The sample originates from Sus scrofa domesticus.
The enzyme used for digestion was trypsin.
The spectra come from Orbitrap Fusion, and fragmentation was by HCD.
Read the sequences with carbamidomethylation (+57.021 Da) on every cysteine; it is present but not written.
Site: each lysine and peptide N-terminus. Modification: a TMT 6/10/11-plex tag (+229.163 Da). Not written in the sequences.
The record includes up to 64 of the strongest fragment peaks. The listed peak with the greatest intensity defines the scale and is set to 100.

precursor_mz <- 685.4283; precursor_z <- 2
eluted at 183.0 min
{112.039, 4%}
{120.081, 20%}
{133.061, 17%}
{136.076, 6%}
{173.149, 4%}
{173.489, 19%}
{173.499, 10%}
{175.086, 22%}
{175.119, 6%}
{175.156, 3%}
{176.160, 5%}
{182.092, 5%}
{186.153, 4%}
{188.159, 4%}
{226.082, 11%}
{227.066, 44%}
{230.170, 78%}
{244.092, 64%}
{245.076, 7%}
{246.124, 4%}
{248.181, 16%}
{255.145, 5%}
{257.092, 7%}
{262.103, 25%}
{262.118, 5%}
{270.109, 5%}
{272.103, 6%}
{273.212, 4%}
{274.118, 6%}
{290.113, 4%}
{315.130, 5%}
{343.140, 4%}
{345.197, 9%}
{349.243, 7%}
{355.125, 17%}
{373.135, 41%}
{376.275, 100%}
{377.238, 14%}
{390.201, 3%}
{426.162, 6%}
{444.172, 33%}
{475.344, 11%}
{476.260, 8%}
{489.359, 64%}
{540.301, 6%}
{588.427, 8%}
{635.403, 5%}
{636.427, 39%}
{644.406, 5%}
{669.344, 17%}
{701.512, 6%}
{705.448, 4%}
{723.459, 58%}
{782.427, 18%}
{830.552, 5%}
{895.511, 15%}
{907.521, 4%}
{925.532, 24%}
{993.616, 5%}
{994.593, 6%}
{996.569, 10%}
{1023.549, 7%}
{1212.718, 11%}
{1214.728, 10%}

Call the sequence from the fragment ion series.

The precursor m/z of 685.4283 at charge 2+ translates to a neutral mass of 1368.842 Da.

Reading the y ions from the C-terminus, with water plus a proton (19.018) as the start:
y1 376.275: +357.257 = K(+229.16)
y2 475.344: +99.069 = V
y3 588.427: +113.083 = L/I
y4 701.512: +113.085 = L/I
y5 830.552: +129.040 = E
y6 993.616: +163.064 = Y
What remains between the final y ion and the whole peptide (MH+)? 376.23 = F with the terminal +229.16

b series from the N-terminal end, starting value H+ (1.007):
b1 377.238: +376.231 = F with the terminal +229.16
b2 540.301: +163.063 = Y
b3 669.344: +129.043 = E
b4 782.427: +113.083 = L/I
b5 895.511: +113.084 = L/I
Beyond the last b ion, up to the whole peptide (MH+, less water): 456.33 = perhaps K(+229.16) + V (order unknown)

Match = FYELLVK, mass (calc.) = 1368.842 Da. Telling L from I takes more than these masses.

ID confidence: confident, 99%
Peaks accounted for: 120.081 [immonium F], 136.076 [immonium Y], 230.170 [intact tag], 349.243 [a1], 376.275 [y1], 377.238 [b1], 475.344 [y2], 540.301 [b2], 588.427 [y3], 669.344 [b3], 701.512 [y4], 782.427 [b4], 830.552 [y5], 895.511 [b5], 993.616 [y6]